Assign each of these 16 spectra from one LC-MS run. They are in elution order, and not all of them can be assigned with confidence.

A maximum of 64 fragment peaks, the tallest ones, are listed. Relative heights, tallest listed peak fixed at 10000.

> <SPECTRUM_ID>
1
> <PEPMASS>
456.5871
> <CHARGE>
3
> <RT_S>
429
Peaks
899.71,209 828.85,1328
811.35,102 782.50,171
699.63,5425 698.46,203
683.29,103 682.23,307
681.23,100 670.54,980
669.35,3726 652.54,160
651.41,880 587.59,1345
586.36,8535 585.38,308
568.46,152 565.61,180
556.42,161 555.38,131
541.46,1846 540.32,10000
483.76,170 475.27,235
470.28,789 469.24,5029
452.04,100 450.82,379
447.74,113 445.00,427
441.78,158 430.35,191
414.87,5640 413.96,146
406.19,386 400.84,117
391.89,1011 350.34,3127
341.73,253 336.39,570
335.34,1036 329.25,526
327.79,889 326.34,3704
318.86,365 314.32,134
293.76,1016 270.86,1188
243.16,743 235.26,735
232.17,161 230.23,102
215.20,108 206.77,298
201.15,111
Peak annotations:
206.77 → y4 2+
469.24 → y5
235.26 → y5 2+
540.32 → y6
270.86 → y6 2+
669.35 → y7
335.34 → y7 2+
391.89 → y8 2+
586.36 → b3
293.76 → b3 2+
699.63 → b4
350.34 → b4 2+
414.87 → b5 2+
899.71 → b6
651.41 → y7-H2O
326.34 → y7-H2O 2+
470.28 → y5 13C
541.46 → y6 13C
652.54 → y7-H2O 13C
670.54 → y7 13C
Proposed peptide: (+229.16)-VEQIEAGT(-18.01)PGR
Confidence in the match: probable, 85%
Modified residues: a TMT 6/10/11-plex tag on the N-terminus and dehydration on T8
Molecular formula: C56[13C]4H99N16[15N]O19
Matched intensity: 83%
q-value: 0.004
Order taken from the database: V1-Q3, T8-R11

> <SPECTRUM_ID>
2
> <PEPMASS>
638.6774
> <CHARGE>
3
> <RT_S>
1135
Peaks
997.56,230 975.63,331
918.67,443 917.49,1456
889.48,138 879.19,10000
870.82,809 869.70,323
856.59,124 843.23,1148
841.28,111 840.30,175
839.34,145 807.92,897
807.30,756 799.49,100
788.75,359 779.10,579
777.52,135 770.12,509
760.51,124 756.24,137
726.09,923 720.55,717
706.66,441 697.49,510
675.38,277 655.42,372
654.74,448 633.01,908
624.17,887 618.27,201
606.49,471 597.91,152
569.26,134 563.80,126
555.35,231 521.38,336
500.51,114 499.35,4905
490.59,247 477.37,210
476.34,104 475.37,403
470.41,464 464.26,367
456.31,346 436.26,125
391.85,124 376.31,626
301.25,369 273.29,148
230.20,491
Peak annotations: none made
Proposed peptide: unassigned

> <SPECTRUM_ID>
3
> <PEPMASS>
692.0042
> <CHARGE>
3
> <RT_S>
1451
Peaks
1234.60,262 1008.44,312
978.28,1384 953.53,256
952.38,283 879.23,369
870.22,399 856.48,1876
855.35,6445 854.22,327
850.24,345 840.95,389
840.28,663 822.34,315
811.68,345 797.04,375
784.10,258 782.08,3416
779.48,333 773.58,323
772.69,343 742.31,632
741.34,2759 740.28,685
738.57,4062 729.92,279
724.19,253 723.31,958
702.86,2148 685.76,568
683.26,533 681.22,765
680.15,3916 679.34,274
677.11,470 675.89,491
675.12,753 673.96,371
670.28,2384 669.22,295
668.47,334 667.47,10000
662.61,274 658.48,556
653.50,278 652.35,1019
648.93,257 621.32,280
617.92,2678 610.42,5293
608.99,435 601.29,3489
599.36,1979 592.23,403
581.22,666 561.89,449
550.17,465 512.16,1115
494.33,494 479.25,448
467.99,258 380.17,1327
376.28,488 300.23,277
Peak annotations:
300.23 → y3
512.16 → y5
599.36 → y6
670.28 → y7
741.34 → y8
840.28 → y9
669.22 → b3
740.28 → b4
855.35 → b5
952.38 → b6
1234.60 → b9
617.92 → b9 2+
667.47 → b10 2+
702.86 → b11 2+
738.57 → b12 2+
782.08 → b13 2+
978.28 → b17 2+
581.22 → y6-H2O
723.31 → y8-H2O
1008.44 → y11-NH3
724.19 → y8-H2O 13C
742.31 → y8 13C
856.48 → b5 13C
Proposed peptide: (+229.16)-YFEADPPGQVAASPDPT(-18.01)T
Confidence in the match: possible, 50%
Could also be: (+229.16)-YFEADPPGQVAASPD(-18.01)PTT, unlikely, 20%; (+229.16)-YFEADPPGQVAASPDPTT(-18.01), unlikely, 15%
The fragments leave the site open.

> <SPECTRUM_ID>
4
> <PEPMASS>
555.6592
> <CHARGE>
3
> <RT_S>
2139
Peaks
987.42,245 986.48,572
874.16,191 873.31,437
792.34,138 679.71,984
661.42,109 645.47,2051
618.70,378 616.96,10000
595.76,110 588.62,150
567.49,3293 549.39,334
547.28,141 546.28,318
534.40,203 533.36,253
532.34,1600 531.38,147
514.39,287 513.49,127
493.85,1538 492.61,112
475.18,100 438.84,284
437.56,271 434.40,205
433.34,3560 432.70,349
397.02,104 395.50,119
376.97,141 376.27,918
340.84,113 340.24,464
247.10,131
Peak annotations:
376.27 → y1
433.34 → y2
679.71 → y4
340.24 → y4 2+
873.31 → b7
986.48 → b8
493.85 → b8 2+
567.49 → b9 2+
616.96 → b10 2+
645.47 → b11 2+
514.39 → y3-H2O
532.34 → y3 or y8 2+
434.40 → y2 13C
874.16 → b7 13C
987.42 → b8 13C
Proposed peptide: (+229.16)-N(+0.98)SLGGDVLFVGK(+229.16)
Confidence in the match: likely, 70%

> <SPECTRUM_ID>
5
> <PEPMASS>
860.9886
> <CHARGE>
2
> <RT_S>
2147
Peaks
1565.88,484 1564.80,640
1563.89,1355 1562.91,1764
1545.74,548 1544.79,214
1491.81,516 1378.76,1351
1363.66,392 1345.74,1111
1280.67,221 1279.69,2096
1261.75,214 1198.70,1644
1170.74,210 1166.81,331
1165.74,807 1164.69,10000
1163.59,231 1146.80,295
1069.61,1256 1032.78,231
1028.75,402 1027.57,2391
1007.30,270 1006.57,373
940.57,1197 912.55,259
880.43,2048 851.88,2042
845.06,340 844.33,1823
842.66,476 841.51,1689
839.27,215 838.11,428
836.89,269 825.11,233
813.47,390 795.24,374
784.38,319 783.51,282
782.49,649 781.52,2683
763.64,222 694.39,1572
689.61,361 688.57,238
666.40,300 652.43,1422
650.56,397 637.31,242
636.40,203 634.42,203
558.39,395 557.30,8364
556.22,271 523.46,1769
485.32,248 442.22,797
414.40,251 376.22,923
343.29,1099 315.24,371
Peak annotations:
376.22 → y1
523.46 → y2
652.43 → y3
781.52 → y4
880.43 → y5
1027.57 → y6
1164.69 → y7
1279.69 → y8
1378.76 → y9
343.29 → b1
442.22 → b2
557.30 → b3
694.39 → b4
841.51 → b5
940.57 → b6
1069.61 → b7
1198.70 → b8
1345.74 → b9
634.42 → y3-H2O
1261.75 → y8-H2O
315.24 → a1
414.40 → a2
666.40 → a4
813.47 → a5
912.55 → a6
1170.74 → a8
851.88 → p-H2O 2+
558.39 → b3 13C
782.49 → y4 13C
842.66 → b5 13C
1028.75 → y6 13C
1165.74 → y7 13C
1280.67 → y8 13C
Proposed peptide: (+229.16)-LVN(+0.98)HFVEEFK(+229.16)
Confidence in the match: confident, 98%
Modified residues: a TMT 6/10/11-plex tag on the N-terminus, deamidation on N3 and a TMT 6/10/11-plex tag on K10
Molecular formula: C76[13C]8H127N15[15N]2O21
Matched intensity: 78%
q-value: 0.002
Order taken from the database: none

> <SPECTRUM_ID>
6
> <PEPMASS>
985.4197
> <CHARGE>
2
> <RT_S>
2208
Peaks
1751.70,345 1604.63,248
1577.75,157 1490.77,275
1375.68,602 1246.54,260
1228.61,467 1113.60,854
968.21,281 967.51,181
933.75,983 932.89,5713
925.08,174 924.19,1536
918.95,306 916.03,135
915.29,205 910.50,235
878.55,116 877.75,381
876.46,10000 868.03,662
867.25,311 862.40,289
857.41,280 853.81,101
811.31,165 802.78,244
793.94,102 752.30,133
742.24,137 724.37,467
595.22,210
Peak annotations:
857.41 → y7
1246.54 → y11
811.31 → b5
1113.60 → b8
1604.63 → b12
1751.70 → b13
Proposed peptide: (+229.16)-YSDESGNMDFDNFIS
Confidence in the match: probable, 90%
Modified residues: a TMT 6/10/11-plex tag on the N-terminus
Molecular formula: C82[13C]4H121N18[15N]O32S
Matched intensity: 8%
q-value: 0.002
Order taken from the database: Y1-E4, G6-M8, D9-N12, I14-S15

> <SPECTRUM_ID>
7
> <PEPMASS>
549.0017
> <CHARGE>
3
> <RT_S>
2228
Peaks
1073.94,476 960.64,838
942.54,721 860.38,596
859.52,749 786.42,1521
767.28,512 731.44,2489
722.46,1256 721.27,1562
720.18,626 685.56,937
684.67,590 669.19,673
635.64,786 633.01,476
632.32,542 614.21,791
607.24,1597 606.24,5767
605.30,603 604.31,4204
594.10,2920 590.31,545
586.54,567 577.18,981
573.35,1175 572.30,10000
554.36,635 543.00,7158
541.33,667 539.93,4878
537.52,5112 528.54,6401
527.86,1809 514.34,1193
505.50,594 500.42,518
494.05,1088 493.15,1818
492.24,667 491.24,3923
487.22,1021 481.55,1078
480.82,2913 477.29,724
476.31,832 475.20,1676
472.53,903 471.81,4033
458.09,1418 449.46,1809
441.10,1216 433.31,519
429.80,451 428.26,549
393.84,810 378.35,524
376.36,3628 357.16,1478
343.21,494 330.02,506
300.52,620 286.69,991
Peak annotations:
376.36 → y1
572.30 → y3
286.69 → y3 2+
685.56 → y4
343.21 → y4 2+
786.42 → y5
393.84 → y5 2+
632.32 → b4
731.44 → b5
859.52 → b6
960.64 → b7
480.82 → b7 2+
537.52 → b8 2+
554.36 → y3-H2O
614.21 → b4-H2O
357.16 → b5-H2O 2+
471.81 → b7-H2O 2+
528.54 → b8-H2O 2+
458.09 → b2 or y6 2+
594.10 → b9 2+ or y9 2+
543.00 → p-H2O 3+
573.35 → y3 13C
Proposed peptide: (+229.16)-DLSSVQTLLT(-18.01)K(+229.16)
Confidence in the match: probable, 85%
Modified residues: a TMT 6/10/11-plex tag on the N-terminus, dehydration on T10 and a TMT 6/10/11-plex tag on K11
Molecular formula: C68[13C]8H131N15[15N]2O22
Matched intensity: 52%
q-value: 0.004
Order taken from the database: D1-S4, L9-T10

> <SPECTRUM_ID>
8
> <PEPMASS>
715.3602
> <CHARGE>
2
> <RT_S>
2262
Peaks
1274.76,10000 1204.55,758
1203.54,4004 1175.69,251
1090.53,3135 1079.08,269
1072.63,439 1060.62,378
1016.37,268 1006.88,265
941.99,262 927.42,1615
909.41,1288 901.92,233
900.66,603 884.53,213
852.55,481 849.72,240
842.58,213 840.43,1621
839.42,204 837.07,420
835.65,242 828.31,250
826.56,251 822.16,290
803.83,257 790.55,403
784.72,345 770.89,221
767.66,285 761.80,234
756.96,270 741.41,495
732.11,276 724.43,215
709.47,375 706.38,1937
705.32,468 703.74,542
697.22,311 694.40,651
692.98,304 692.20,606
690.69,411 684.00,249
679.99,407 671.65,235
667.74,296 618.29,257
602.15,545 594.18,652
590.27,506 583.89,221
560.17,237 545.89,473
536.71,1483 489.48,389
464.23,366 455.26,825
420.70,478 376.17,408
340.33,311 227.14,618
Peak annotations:
227.14 → y2
340.33 → y3
590.27 → y5
741.41 → b4
840.43 → b5
927.42 → b6
1090.53 → b7
1203.54 → b8
1274.76 → b9
909.41 → b6-H2O
706.38 → p-H2O 2+
1204.55 → b8 13C
Proposed peptide: (+229.16)-GFC(+57.02)FVSYLAH
Confidence in the match: confident, 99%
Modified residues: a TMT 6/10/11-plex tag on the N-terminus and carbamidomethylation on C3
Molecular formula: C65[13C]4H97N14[15N]O16S
Matched intensity: 57%
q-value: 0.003
Order taken from the database: G1-F4

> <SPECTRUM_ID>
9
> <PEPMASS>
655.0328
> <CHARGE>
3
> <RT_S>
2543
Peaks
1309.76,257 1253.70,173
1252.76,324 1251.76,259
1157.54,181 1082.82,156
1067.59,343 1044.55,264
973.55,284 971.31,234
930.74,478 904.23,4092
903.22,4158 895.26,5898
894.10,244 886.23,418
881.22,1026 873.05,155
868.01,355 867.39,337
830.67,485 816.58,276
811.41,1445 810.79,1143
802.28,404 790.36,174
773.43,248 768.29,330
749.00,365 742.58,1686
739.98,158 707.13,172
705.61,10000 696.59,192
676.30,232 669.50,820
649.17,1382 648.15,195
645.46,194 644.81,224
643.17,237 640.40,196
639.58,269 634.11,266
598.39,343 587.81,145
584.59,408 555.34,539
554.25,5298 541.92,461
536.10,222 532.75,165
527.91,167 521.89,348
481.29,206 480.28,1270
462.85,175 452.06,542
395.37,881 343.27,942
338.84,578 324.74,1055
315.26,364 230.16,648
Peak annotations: none made
Proposed peptide: no reliable match

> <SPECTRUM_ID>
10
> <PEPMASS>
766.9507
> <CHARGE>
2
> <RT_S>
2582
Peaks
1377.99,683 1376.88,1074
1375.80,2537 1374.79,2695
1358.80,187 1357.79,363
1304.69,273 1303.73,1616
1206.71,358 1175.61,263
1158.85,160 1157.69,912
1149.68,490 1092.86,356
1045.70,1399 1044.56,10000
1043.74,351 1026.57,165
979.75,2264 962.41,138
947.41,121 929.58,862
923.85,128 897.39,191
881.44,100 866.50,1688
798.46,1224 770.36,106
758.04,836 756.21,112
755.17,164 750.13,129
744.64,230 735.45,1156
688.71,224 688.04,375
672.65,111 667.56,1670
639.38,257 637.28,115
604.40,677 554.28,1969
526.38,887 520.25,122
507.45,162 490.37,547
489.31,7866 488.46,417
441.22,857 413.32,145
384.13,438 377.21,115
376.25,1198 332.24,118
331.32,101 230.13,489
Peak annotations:
376.25 → y1
489.31 → y2
604.40 → y3
735.45 → y4
866.50 → y5
979.75 → y6
1149.68 → y8
1206.71 → y9
384.13 → b2
441.22 → b3
554.28 → b4
667.56 → b5
798.46 → b6
929.58 → b7
1044.56 → b8
1157.69 → b9
1026.57 → b8-H2O
413.32 → a3
526.38 → a4
639.38 → a5
758.04 → p-H2O 2+
377.21 → y1 13C
1045.70 → b8 13C
1158.85 → b9 13C
Proposed peptide: (+229.16)-PGGILMMDLK(+229.16)
Confidence in the match: confident, 99%
Modified residues: a TMT 6/10/11-plex tag on the N-terminus and a TMT 6/10/11-plex tag on K10
Molecular formula: C63[13C]8H123N13[15N]2O17S2
Matched intensity: 72%
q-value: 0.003
Order taken from the database: none

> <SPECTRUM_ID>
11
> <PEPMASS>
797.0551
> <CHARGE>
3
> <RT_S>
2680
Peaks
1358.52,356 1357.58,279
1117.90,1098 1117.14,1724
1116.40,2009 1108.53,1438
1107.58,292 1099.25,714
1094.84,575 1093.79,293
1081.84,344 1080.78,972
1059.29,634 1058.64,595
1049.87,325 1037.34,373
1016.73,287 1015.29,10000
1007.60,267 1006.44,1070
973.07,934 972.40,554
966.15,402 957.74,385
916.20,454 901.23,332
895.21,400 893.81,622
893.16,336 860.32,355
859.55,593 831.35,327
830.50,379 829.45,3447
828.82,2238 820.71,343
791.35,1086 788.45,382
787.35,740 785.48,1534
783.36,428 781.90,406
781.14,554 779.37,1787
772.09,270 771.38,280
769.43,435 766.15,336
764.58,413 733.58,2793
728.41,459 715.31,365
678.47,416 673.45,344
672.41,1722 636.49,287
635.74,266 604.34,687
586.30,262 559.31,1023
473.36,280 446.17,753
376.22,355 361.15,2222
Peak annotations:
361.15 → y3
604.34 → y5
733.58 → y6
859.55 → y15 2+
916.20 → y16 2+
972.40 → y17 2+
446.17 → b2
559.31 → b3
672.41 → b4
769.43 → b5
828.82 → b13 2+
1015.29 → b16 2+
1058.64 → b17 2+
586.30 → y5-H2O
715.31 → y6-H2O
1116.40 → b8-H2O
1006.44 → b16-H2O 2+ or b16-NH3 2+
791.35 → p-H2O 3+
673.45 → b4 13C
Proposed peptide: (+229.16)-SEIIPMFSNLASDEQDSVR and a sodium ion in place of a proton (+21.982 Da), position not fixed by the fragments
Confidence in the match: probable, 90%

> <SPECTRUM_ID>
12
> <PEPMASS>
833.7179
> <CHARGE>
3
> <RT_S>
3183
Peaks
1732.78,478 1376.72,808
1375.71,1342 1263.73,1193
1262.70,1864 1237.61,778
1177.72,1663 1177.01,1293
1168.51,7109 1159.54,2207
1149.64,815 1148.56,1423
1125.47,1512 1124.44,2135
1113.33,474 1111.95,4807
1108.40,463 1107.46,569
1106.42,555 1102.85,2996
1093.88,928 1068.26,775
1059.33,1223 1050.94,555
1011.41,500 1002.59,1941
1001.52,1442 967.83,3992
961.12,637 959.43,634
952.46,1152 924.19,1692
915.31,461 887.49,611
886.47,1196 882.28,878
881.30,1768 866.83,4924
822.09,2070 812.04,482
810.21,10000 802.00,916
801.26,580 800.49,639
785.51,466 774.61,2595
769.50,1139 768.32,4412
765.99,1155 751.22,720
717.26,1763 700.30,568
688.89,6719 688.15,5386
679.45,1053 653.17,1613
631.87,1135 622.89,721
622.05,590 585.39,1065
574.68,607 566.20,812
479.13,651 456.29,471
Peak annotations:
479.13 → y4
566.20 → y5
653.17 → y6
768.32 → y7
881.30 → y8
952.46 → y9
1124.44 → y11
1237.61 → y12
456.29 → b2
585.39 → b3
700.30 → b4
886.47 → b6
1001.52 → b7
1148.56 → b8
1262.70 → b9
631.87 → b9 2+
1375.71 → b10
688.15 → b10 2+
717.26 → b11 2+
774.61 → b12 2+
810.21 → b13 2+
866.83 → b14 2+
924.19 → b15 2+
967.83 → b16 2+
1068.26 → b18 2+
1111.95 → b19 2+
1177.01 → b20 2+
751.22 → y7-NH3
1106.42 → y11-H2O
1107.46 → y11-NH3
679.45 → b10-H2O 2+
1168.51 → b20-H2O 2+
769.50 → y7 13C
882.28 → y8 13C
887.49 → b6 13C
1108.40 → y11-NH3 13C
1125.47 → y11 13C
1149.64 → b8 13C
1263.73 → b9 13C
1376.72 → b10 13C
Proposed peptide: (+229.16)-LLEDGEDFNLGDALDSSNSMQ
Confidence in the match: confident, 99%
Modified residues: a TMT 6/10/11-plex tag on the N-terminus
Molecular formula: C101[13C]4H164N25[15N]O42S
Matched intensity: 73%
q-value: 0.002
Order taken from the database: L1-L2, G5-E6

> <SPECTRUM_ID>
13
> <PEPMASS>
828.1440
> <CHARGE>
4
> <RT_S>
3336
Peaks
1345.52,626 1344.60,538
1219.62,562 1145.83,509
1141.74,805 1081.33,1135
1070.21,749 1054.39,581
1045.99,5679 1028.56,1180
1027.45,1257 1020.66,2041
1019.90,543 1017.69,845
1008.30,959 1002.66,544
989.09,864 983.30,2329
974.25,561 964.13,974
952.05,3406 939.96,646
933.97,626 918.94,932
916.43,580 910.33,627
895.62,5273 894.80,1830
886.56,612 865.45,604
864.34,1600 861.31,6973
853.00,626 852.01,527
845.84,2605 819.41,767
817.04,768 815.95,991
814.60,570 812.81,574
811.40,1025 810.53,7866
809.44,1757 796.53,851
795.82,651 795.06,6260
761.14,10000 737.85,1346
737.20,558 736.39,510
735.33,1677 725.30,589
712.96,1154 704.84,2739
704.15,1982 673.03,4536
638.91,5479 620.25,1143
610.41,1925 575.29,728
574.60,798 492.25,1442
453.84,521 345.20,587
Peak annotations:
345.20 → y3
492.25 → y4
620.25 → y6
735.33 → y7
864.34 → y8
1027.45 → y9
1344.60 → y12
673.03 → y12 2+
737.20 → y13 2+
795.06 → y14 2+
845.84 → y15 2+
894.80 → y16 2+
1081.33 → y20 2+
809.44 → b5
1219.62 → b9
610.41 → b9 2+
638.91 → b10 2+
761.14 → b12 2+
810.53 → b13 2+
861.31 → b14 2+
918.94 → b15 2+
983.30 → b16 2+
1141.74 → b19 2+
852.01 → b14-H2O 2+
736.39 → y7 13C
865.45 → y8 13C
Proposed peptide: (+229.16)-TFSDEPLEAGMIVTDEPGYYEDGAFGIR via the M+1 peak
Confidence in the match: confident, 99%
Modified residues: a TMT 6/10/11-plex tag on the N-terminus
Molecular formula: C145[13C]4H219N32[15N]O50S
Matched intensity: 59%
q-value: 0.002
Order taken from the database: T1-E5, P6-E8, M11-I12, P17-Y19, G23-A24, G26-R28

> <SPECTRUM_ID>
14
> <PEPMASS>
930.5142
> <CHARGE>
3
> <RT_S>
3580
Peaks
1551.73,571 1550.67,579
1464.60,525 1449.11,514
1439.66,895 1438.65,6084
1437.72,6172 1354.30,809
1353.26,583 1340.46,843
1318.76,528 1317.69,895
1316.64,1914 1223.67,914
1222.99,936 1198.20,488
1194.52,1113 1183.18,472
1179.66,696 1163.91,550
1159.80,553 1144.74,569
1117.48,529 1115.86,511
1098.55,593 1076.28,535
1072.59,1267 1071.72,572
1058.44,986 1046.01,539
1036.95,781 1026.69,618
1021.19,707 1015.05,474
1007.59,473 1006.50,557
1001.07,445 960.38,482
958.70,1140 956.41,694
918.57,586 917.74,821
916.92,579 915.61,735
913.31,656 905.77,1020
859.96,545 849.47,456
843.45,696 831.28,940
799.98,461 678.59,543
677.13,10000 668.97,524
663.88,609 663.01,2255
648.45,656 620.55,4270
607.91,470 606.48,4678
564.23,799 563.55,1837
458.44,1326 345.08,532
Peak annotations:
648.45 → y4
1340.46 → y10
1437.72 → y11
1550.67 → y12
1194.52 → y18 2+
1222.99 → y19 2+
345.08 → b1
915.61 → b5
458.44 → b5 2+
620.55 → b8 2+
677.13 → b9 2+
958.70 → b14 2+
1015.05 → b15 2+
1071.72 → b16 2+
1072.59 → y8-H2O
1438.65 → y11 13C
1551.73 → y12 13C
Proposed peptide: (+229.16)-N(+0.98)GGVK(+229.16)PNIIPSYSELIYYFR
Confidence in the match: probable, 90%
Modified residues: a TMT 6/10/11-plex tag on the N-terminus, deamidation on N1 and a TMT 6/10/11-plex tag on K5
Molecular formula: C126[13C]8H203N27[15N]2O35
Matched intensity: 50%
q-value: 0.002
Order taken from the database: G3-K5, P6-I8, S11-E14, Y17-R20

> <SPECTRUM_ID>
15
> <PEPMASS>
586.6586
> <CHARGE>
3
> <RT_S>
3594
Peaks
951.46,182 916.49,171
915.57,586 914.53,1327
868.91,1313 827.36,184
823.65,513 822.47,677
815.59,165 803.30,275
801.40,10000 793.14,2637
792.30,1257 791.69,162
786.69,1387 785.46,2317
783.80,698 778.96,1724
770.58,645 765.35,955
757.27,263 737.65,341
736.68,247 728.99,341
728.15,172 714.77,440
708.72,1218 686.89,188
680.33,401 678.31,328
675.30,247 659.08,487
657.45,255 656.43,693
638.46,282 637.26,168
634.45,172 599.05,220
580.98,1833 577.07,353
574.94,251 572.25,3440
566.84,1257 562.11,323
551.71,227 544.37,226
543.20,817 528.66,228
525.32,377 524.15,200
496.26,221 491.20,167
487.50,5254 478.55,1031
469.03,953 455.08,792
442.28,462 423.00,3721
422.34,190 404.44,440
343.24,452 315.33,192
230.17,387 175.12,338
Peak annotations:
175.12 → y1
675.30 → y6
822.47 → y7
487.50 → y8 2+
551.71 → y9 2+
659.08 → y11 2+
708.72 → y12 2+
343.24 → b1
442.28 → b2
656.43 → b4
785.46 → b5
469.03 → b6 2+
792.30 → b12 2+
525.32 → b3-H2O
638.46 → b4-H2O
478.55 → y8-H2O 2+ or y8-NH3 2+
580.98 → p-H2O 3+
657.45 → b4 13C
Proposed peptide: (+229.16)-LVTLEEFLASTQR and a sodium ion in place of a proton (+21.982 Da), position not fixed by the fragments
Confidence in the match: probable, 90%

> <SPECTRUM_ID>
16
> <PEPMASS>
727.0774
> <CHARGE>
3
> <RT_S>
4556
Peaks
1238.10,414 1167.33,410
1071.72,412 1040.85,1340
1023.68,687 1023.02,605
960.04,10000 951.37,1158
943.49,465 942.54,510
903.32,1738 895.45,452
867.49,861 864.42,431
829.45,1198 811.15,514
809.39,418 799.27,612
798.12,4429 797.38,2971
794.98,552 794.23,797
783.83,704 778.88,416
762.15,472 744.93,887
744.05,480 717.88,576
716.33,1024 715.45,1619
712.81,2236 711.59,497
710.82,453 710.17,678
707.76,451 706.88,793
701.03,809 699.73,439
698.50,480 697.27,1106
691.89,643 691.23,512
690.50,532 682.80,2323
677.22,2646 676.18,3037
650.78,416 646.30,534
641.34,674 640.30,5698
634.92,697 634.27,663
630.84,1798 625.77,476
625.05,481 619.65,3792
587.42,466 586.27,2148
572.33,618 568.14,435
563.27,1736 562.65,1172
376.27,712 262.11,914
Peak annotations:
262.11 → y2
586.27 → y5
715.45 → y6
829.45 → y7
942.54 → y8
867.49 → b6
563.27 → b8 2+
619.65 → b9 2+
676.18 → b10 2+
797.38 → b12 2+
903.32 → b14 2+
960.04 → b15 2+
1023.68 → b16 2+
697.27 → y6-H2O or b4
587.42 → y5 13C
Proposed peptide: (+229.16)-QILLGIQELLNEPNIQD
Confidence in the match: probable, 90%
Modified residues: a TMT 6/10/11-plex tag on the N-terminus
Molecular formula: C94[13C]4H164N23[15N]O31
Matched intensity: 42%
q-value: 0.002
Order taken from the database: Q1-I6, Q7-E8, P13-N14

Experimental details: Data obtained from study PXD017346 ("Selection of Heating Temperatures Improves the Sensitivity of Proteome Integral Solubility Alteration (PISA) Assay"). The biological source of the sample is Homo sapiens. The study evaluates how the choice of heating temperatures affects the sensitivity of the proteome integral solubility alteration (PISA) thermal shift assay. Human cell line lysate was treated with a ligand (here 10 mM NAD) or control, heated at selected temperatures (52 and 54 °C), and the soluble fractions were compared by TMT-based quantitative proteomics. Lysates reduced (TCEP), alkylated (iodoacetamide), SP3 on-bead Lys-C/trypsin digestion, TMT labelling, pooling, high-pH reversed-phase fractionation into 24 fractions; LC-MS/MS with FAIMS on Orbitrap Fusion. Experimental condition: material: cell line lysate. Enzyme used for proteolysis: trypsin. The measurements used Orbitrap Fusion as the mass spectrometer and CID for fragmentation. Low-resolution MS/MS; allow 0.5 m/z on fragment masses.